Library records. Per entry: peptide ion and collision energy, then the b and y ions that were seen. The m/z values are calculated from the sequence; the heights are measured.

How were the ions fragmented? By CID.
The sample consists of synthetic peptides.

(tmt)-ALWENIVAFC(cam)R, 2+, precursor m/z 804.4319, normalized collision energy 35
301.207	37	b1
335.150	4	y2
414.291	47	b2
482.218	10	y3
553.255	28	y4
600.371	32	b3
652.324	31	y5
729.413	55	b4
765.408	17	y6
843.456	62	b5
879.451	73	y7
956.540	67	b6
1008.493	68	y8
1055.609	65	b7
1126.646	51	b8
1194.572	100	y9
1273.714	19	b9
1307.656	67	y10
1433.745	12	b10

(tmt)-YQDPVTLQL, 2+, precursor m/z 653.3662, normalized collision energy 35
260.160	38	y2
373.245	15	y3
474.292	25	y4
521.292	6	b2
573.361	2	y5
636.319	42	b3
670.413	6	y6
785.440	4	y7
832.440	100	b5
933.488	75	b6
1046.572	92	b7

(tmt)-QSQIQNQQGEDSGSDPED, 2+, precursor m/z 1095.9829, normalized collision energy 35
358.229	9	b1
360.140	83	y3
445.261	6	b2
475.167	23	y4
562.199	5	y5
573.319	27	b3
619.221	19	y6
686.403	43	b4
706.253	25	y7
814.462	70	b5
821.280	35	y8
928.505	47	b6
950.322	7	y9
1007.344	95	y10
1056.564	67	b7
1135.402	42	y11
1184.622	100	b8
1241.644	3	b9
1263.461	16	y12
1370.686	60	b10
1377.504	58	y13
1485.713	25	b11
1505.562	26	y14
1572.745	24	b12
1618.646	12	y15
1629.767	16	b13
1716.799	29	b14
1746.705	2	y16
1831.826	90	b15
1833.737	50	y17

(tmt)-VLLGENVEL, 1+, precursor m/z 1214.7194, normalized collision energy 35
442.323	19	b2
555.407	29	b3
612.428	14	b4
741.471	41	b5
773.404	2	y7
855.514	77	b6
886.488	6	y8
954.582	95	b7
1083.625	100	b8

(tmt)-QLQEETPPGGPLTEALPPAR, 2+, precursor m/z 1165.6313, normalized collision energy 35
358.229	5	b1
440.262	28	y4
471.313	11	b2
553.346	2	y5
599.371	11	b3
624.383	11	y6
686.883	2	y14++
728.414	13	b4
753.425	3	y7
854.473	7	y8
857.457	41	b5
930.479	12	y18++
958.504	79	b6
1055.557	4	b7
1064.610	8	y10
1121.631	10	y11
1178.653	12	y12
1209.631	4	b9
1266.653	7	b10
1275.706	10	y13
1372.758	100	y14
1473.806	29	y15
1476.790	2	b12
1577.837	2	b13
1602.849	14	y16
1706.880	4	b14
1731.891	4	y17
1777.917	3	b15
1859.950	3	y18
1891.001	16	b16
1973.034	4	y19

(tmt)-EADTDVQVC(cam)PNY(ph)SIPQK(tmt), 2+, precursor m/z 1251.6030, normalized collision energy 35
359.213	1	b1
376.276	17	y1
430.250	3	b2
504.334	2	y2
545.277	28	b3
601.387	100	y3
628.318	1	y8++
646.325	4	b4
708.333	1	y9++
714.471	6	y4
757.867	1	y10++
761.352	47	b5
801.503	7	y5
860.420	24	b6
928.944	2	y13++
988.478	28	b7
1044.533	6	y6
1072.500	2	y16++
1087.547	60	b8
1158.576	33	y7
1255.629	4	y8
1415.659	21	y9
1458.673	3	b11
1514.728	7	y10
1701.703	4	b12
1741.855	17	y12
1788.735	3	b13
1856.881	3	y13
1901.819	30	b14
1957.929	9	y14

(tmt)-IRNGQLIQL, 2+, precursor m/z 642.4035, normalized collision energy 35
260.160	5	y2
343.254	3	b1
373.245	1	y3
399.743	14	b5++
456.285	49	b6++
499.355	25	b2
512.827	65	b7++
576.856	100	b8++
613.398	3	b3
614.387	2	y5
670.420	2	b4
798.478	10	b5
911.562	21	b6
941.553	6	y8
1024.646	44	b7
1152.705	1	b8

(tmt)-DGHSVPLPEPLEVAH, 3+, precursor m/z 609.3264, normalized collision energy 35
227.114	5	y2
270.142	5	b3++
313.658	16	b4++
326.182	1	y3
333.184	1	y6++
345.197	7	b1
363.193	17	b5++
397.706	1	y7++
402.219	5	b2
411.719	11	b6++
446.232	30	y8++
455.225	3	y4
468.261	39	b7++
502.774	2	y9++
516.787	1	b8++
539.278	6	b3
551.301	100	y10++
568.309	1	y5
581.309	5	b9++
600.835	4	y11++
626.310	6	b4
644.351	1	y12++
665.362	19	y6
725.378	87	b5
741.391	2	y14++
750.898	5	b12++
794.404	2	y7
800.433	6	b13++
822.431	1	b6
835.951	18	b14++
891.457	64	y8
935.515	10	b7
1004.541	2	y9
1101.594	24	y10

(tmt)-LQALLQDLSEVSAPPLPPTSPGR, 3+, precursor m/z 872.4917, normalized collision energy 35
307.666	10	y6++
329.193	4	y3
343.254	5	b1
356.193	6	y7++
416.225	3	y4
471.313	3	b2
509.788	59	y10++
517.273	2	y5
542.350	2	b3
545.306	6	y11++
614.326	3	y6
638.356	2	y13++
655.434	4	b4
711.378	53	y7
746.394	3	y15++
768.518	5	b5
802.936	4	y16++
824.462	9	y8
860.449	10	y17++
896.577	5	b6
921.515	4	y9
924.479	2	y18++
981.021	2	y19++
1011.604	3	b7
1018.568	100	y10
1037.563	3	y20++
1073.081	2	y21++
1089.605	6	y11
1124.688	4	b8
1137.110	3	y22++
1176.637	7	y12
1211.720	4	b9
1275.706	2	y13
1340.762	1	b10
1439.831	2	b11
1526.863	2	b12
1597.900	43	b13
1905.089	2	b16

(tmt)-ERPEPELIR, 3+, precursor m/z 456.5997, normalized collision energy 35
175.119	15	y1
288.203	2	y2
306.687	9	b3++
359.213	5	b1
371.208	100	b4++
401.287	16	y3
419.735	4	b5++
427.243	2	y7++
484.256	55	b6++
505.293	2	y8++
515.314	4	b2
530.330	6	y4
540.798	82	b7++
597.340	39	b8++
627.382	72	y5
853.478	9	y7
967.505	2	b6
1080.589	5	b7

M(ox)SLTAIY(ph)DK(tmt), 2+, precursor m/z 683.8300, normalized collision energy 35
235.075	11	b2
348.159	16	b3
376.276	22	y1
424.212	4	y4++
449.206	20	b4
459.730	4	y5++
491.303	22	y2
510.254	5	y6++
520.244	12	b5
566.796	15	y7++
610.312	4	y8++
633.328	25	b6
734.332	100	y3
847.416	70	y4
876.357	8	b7
918.453	77	y5
991.384	8	b8
1019.501	54	y6
1132.585	5	y7

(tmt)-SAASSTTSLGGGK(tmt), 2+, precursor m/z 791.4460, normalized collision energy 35
317.202	22	b1
376.276	18	y1
388.239	30	b2
433.297	11	y2
459.276	46	b3
490.319	29	y3
518.795	8	y9++
546.308	28	b4
547.340	100	y4
633.341	15	b5
660.424	39	y5
734.388	23	b6
747.456	61	y6
835.436	20	b7
848.504	46	y7
922.468	22	b8
949.552	34	y8
1035.552	20	b9
1036.584	42	y9
1092.573	17	b10
1123.616	58	y10
1149.595	10	b11
1194.653	31	y11
1206.616	8	b12
1265.690	21	y12